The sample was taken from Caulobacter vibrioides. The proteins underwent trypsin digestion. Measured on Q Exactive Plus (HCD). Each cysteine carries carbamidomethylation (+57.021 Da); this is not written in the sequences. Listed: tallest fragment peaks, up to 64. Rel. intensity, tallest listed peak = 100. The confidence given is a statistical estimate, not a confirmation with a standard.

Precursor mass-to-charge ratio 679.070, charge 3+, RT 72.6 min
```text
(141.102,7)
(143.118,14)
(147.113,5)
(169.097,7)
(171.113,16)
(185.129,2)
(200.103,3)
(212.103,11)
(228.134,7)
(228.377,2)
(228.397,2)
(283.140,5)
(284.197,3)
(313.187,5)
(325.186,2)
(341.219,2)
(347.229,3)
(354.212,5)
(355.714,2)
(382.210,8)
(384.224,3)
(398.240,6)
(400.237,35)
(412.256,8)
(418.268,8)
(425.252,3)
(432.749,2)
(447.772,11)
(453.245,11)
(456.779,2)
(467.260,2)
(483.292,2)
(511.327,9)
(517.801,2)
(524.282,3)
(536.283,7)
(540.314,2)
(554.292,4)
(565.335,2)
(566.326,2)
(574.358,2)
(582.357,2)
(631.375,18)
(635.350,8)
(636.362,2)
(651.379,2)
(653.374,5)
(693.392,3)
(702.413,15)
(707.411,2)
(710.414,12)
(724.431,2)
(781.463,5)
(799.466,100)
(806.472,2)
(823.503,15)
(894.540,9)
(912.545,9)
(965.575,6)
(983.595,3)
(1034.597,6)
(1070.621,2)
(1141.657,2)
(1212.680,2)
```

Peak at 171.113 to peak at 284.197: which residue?
The spacing comes out at 113.084. That corresponds to leucine or isoleucine (L/I), residue mass 113.084.

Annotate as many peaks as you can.
799.466	y9
400.237	y9++
631.375	y7
171.113	b2
823.503	b8
702.413	y8
143.118	a2
710.414	b7
453.245	int. PAGGVA
447.772	y10-H2O++
511.327	b5
912.545	y10
894.540	b9
412.256	int. LNIA
382.210	int. PAGGV
418.268	y4
141.102	int. PA-CO
228.134	int. LN
169.097	int. PA
965.575	b10
1034.597	b11-H2O
398.240	b4
313.187	int. IAQ
781.463	y9-H2O
283.140	int. PAGG
147.113	y1
200.103	int. AQ
284.197	b3
983.595	y11
693.392	b7-NH3
347.229	y3
384.224	int. AQIA
582.357	b6
1141.657	y13
806.472	b8-NH3
341.219	int. LNI
483.292	y11-H2O++
1070.621	y12
456.779	y10++
185.129	int. IA
565.335	b6-NH3
574.358	y6

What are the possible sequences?
AVLNIAQIAASALPAGGVATVK
Confidence in the match: 99%

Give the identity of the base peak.
m/z 799.466 is due to y9, that is, the last 9 residues (PAGGVATVK), charge 1+.

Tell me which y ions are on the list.
y1, y3, y4, y6, y7, y8, y9, y10, y11, y12 and y13.

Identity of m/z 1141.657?
The peak at m/z 1141.657 is assigned to y13, which represents the last 13 residues (ASALPAGGVATVK), charge 1+.